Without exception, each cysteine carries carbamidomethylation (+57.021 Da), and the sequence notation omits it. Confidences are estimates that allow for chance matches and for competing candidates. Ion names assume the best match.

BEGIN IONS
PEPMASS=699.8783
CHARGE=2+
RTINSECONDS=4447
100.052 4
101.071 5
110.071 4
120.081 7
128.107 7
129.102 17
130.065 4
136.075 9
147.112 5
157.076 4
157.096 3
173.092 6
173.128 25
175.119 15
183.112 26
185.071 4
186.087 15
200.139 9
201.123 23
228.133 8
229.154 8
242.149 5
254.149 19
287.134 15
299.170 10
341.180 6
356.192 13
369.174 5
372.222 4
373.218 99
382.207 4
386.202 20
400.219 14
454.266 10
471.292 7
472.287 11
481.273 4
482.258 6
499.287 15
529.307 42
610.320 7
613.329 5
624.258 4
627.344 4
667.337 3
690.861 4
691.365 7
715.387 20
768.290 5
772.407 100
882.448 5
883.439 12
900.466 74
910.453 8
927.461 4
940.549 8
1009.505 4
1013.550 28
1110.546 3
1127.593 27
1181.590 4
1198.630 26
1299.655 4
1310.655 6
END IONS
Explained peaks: 101.071 is Imm-Q; 129.102 is GV-CO internal; 157.096 is GV internal; 173.092 is TA internal; 173.128 is a(2); 175.119 is y(1); 183.112 is b(2)-H2O; 186.087 is AN internal; 200.139 is NL-CO internal; 201.123 is b(2); 228.133 is NL internal; 242.149 is LQ internal; 254.149 is b(3)-H2O; 287.134 is TAN internal; 299.170 is ANL internal; 356.192 is y(3)-NH3; 369.174 is b(4)-NH3; 373.218 is y(3); 386.202 is b(4); 400.219 is TANL internal; 471.292 is a(5); 472.287 is y(4); 481.273 is b(5)-H2O; 482.258 is b(5)-NH3; 499.287 is b(5); 529.307 is y(5); 610.320 is b(6)-NH3; 627.344 is b(6); 667.337 is b(7)-NH3; 691.365 is prec-NH3^2+; 715.387 is y(6); 772.407 is y(7); 882.448 is y(8)-H2O; 883.439 is y(8)-NH3; 900.466 is y(8); 927.461 is b(9); 1009.505 is b(10)-NH3; 1013.550 is y(9); 1127.593 is y(10); 1198.630 is y(11)
Rank 1: VTANLQGWGVPTR
Confidence: 99%
Molecular formula: C62H99N19O18 | Calculated monoisotopic mass: 1397.7415 Da | Precursor neutral mass: 1397.742 Da | Residues whose order the peaks leave open: V1-T2, P11-T12

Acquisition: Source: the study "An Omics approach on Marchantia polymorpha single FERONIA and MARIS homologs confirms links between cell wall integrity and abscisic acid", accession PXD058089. Sample source (organism): Marchantia polymorpha. The study compares Marchantia polymorpha knock-down mutants of the FERONIA homolog (Mpfer-1) and the MARIS homolog (Mpmri-1) with wild-type Tak-1 and Tak-2 by transcriptomics and proteomics. It asks how these cell wall integrity components regulate defense and abscisic acid responses. Conditions of this sample: run type: fraction series; material: thallus with rhizoids; pooled conditions: Tak-1, Tak-2, Mpfer-1, Mpmri-1; extract: strong cation exchange fractionation; fraction: SCX fraction 8. Digestion was done with trypsin. For these measurements the instrument was Q Exactive Plus and fragmentation was done by HCD.